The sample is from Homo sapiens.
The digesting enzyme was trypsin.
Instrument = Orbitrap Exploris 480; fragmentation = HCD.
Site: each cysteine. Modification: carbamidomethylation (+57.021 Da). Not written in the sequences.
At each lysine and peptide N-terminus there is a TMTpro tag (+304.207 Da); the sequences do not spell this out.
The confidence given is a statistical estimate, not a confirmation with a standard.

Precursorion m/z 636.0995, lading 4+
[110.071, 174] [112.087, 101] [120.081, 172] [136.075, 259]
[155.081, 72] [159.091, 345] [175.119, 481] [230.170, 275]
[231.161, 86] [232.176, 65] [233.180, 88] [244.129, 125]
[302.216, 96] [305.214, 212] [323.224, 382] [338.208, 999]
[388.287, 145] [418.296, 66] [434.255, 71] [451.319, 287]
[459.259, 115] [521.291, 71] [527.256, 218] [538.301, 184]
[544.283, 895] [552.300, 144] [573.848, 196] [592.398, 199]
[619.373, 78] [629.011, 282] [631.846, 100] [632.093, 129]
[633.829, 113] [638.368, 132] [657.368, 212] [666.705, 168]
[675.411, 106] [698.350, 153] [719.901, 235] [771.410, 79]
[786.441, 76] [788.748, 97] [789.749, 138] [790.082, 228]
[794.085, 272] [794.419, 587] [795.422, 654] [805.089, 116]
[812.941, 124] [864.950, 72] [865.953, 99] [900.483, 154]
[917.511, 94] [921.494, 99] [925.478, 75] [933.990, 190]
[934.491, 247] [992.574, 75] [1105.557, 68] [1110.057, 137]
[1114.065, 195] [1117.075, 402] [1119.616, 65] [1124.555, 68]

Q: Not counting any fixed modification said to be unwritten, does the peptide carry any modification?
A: No modifications to list.

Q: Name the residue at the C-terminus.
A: Arginine, i.e. R.

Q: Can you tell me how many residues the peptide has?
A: It has 16 residues.

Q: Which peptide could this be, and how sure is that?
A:
- RVDQNWYEGKIPGTNR [99%]

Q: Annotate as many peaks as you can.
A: y1+ +R at 175.119; y5+ at 544.283; y6+ +I at 657.368; y8++ +GK at 573.848; y9++ +E at 638.368; y10++ +Y at 719.901; y11++ +W at 812.941; y13++ +QN at 933.990; b1++ +R at 231.161; b3+ +VD at 675.411; b3++ at 338.208; b5+ +QN at 917.511; b5++ at 459.259; b6++ +W at 552.300; b7++ +Y at 633.829; b8++ +E at 698.350; b10+++ +GK at 629.011; b11+++ +I at 666.705; y5-NH3+ at 527.256; y13-NH3++ at 925.478; b4-NH3+ at 786.441; b5-NH3+ at 900.483; b10-NH3++ at 934.491; parent-NH3++++ at 631.846; internal-PG at 155.081; internal-EGK at 619.373; R-NH3 immonium at 112.087; Y immonium at 136.075; W immonium at 159.091; cleaved tag at 305.214; parent-NH3++++ iso1 at 632.093

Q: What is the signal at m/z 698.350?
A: The peak at m/z 698.350 is b8++: the first 8 residues (RVDQNWYE), charge 2+.

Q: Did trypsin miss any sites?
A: The missed-cleavage count is 2, with no cut after R1 and K10.